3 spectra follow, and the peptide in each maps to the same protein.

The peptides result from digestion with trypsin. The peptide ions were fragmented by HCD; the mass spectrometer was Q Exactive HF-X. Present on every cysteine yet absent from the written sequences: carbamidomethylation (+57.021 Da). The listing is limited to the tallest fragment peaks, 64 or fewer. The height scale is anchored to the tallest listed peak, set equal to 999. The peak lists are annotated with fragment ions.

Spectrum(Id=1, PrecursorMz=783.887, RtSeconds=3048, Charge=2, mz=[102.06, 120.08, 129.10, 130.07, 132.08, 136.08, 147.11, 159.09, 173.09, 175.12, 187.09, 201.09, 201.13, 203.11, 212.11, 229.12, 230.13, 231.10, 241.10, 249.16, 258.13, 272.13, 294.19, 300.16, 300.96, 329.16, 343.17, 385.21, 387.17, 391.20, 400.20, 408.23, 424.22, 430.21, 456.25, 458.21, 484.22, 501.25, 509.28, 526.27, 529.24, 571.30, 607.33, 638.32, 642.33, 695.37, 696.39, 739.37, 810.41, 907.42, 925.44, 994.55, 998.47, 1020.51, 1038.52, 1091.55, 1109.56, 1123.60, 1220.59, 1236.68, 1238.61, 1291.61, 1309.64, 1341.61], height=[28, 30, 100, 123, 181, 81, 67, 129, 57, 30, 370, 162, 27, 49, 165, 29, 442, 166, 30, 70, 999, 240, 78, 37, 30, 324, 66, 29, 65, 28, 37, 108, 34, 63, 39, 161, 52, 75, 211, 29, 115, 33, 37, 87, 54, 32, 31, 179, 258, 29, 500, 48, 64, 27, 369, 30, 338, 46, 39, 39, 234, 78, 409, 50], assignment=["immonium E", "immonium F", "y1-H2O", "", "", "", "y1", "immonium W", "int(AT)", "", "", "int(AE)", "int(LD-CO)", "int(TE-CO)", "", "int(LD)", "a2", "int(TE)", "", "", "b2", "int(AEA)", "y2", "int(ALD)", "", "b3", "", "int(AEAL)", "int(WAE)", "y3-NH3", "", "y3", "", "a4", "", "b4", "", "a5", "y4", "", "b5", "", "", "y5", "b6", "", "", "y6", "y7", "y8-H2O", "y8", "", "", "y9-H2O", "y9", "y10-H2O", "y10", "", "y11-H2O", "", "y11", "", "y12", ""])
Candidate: AWAEALDATETNFK
How sure: 99%

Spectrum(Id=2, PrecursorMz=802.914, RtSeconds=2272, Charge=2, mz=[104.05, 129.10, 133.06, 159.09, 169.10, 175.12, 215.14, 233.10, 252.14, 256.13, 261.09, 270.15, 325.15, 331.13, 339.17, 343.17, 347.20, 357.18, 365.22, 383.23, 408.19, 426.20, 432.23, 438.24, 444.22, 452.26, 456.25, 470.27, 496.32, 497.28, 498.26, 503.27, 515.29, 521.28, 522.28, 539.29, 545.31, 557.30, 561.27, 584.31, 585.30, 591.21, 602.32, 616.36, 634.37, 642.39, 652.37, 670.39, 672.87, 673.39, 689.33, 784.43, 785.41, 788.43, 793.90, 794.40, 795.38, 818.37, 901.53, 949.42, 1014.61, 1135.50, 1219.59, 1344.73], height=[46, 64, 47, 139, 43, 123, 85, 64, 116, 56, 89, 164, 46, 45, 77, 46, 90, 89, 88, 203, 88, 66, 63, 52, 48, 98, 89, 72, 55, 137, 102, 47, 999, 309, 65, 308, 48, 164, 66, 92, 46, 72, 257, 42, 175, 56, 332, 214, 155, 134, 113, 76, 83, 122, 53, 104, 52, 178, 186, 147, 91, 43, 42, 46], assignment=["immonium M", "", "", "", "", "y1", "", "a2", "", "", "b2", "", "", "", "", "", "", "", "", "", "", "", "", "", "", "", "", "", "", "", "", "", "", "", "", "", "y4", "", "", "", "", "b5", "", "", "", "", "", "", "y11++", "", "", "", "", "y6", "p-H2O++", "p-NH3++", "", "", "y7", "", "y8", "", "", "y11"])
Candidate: MESNEIIDKEQLR
How sure: 99%
Likely also present: IGETHEGASQM[+15.9949]DWMEQEQER (3+), giving 432.23 = y3 | 561.27 = y4 | 689.33 = y5 | 795.38 = b8 | 818.37 = y6 | 949.42 = y7 | 1135.50 = y8

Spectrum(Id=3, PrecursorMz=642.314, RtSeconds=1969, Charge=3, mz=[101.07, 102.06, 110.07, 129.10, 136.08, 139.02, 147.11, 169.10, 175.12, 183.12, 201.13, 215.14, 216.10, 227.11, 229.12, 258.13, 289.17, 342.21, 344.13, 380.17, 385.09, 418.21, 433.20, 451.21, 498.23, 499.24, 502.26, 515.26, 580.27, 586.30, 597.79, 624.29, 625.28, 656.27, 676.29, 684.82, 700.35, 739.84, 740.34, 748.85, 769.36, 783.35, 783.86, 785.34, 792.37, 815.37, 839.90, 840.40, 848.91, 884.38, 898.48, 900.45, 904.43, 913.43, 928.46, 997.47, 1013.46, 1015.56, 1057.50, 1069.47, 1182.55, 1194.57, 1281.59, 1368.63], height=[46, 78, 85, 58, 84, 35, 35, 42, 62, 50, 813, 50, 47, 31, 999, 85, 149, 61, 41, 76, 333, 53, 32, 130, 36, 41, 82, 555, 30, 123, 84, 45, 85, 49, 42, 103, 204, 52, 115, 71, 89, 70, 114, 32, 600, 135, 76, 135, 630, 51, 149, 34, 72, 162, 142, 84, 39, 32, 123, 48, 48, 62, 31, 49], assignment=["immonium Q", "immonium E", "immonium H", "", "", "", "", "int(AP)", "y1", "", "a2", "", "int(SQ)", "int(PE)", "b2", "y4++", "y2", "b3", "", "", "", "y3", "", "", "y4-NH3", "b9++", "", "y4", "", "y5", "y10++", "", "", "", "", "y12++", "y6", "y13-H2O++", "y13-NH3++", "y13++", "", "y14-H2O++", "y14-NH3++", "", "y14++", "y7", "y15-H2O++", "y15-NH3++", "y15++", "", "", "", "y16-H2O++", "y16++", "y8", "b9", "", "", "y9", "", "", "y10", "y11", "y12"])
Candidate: VEISQSSHELDNAPENR
How sure: 99%

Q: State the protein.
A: Fatty acid-binding protein DegV (CKN69_04640, A0A7Z8D1B2, Carnobacterium divergens).

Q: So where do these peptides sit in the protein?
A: MESNEIIDKEQLR (1-13), AWAEALDATETNFK (139-152), VEISQSSHELDNAPENR (221-237).

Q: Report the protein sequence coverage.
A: Coverage by residue: 44 of 605 (7%).